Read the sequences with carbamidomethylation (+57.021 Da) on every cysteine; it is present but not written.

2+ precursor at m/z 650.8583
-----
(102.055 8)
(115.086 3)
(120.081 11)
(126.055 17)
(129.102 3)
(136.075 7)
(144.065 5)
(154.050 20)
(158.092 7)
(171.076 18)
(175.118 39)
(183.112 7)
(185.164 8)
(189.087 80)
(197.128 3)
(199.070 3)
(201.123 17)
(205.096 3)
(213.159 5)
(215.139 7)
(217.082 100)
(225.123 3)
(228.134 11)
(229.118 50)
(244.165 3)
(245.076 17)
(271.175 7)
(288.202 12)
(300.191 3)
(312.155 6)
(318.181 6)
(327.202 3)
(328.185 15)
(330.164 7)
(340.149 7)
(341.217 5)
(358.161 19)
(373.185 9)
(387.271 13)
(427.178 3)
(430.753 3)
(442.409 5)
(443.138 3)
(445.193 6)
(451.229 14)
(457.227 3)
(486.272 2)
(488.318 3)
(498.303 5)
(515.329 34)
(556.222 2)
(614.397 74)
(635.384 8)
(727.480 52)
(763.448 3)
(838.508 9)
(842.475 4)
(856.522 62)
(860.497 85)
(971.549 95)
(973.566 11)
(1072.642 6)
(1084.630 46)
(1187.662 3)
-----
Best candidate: SELDEIVQVLR
Estimated confidence: 0.99
Also possible: none found
Monoisotopic mass: 1299.7034 Da
Explained intensity: 68%
Protein: Cytosol non-specific dipeptidase (HMPREF9195_00954, A0AA87TF44)
Residues: 366-376
Neutral mass: 1299.702 Da
Order taken from the database: S1-E2
Ions assigned:
  102.06 imm(E)
  158.09 y1-NH3
  175.12 y1
  185.16 IV-CO internal
  189.09 a2
  199.07 b2-H2O
  213.16 IV internal
  217.08 b2
  228.13 VQ internal
  245.08 DE internal
  271.18 y2-NH3
  288.20 y2
  312.16 b3-H2O
  327.20 VQV internal
  330.16 b3
  340.15 ELD-H2O internal
  341.22 IVQ internal
  358.16 ELD internal
  387.27 y3
  427.18 b4-H2O
  445.19 b4
  457.23 DEIV internal
  498.30 y4-NH3
  515.33 y4
  556.22 b5-H2O
  614.40 y5
  727.48 y6
  838.51 y7-H2O
  856.52 y7
  971.55 y8
  1084.63 y9
Probable co-eluting peptide: IDVLPQFLISR [z=2] - b2 229.12, b3 328.19, y4 488.32, y5 635.38, y6 763.45, y7 860.50, y9 1072.64

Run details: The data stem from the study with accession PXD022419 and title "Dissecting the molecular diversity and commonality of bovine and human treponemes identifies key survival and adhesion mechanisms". Recorded for this sample: material: cell pellet. Protein digestion was performed with trypsin. Tandem mass spectra were obtained on Q Exactive.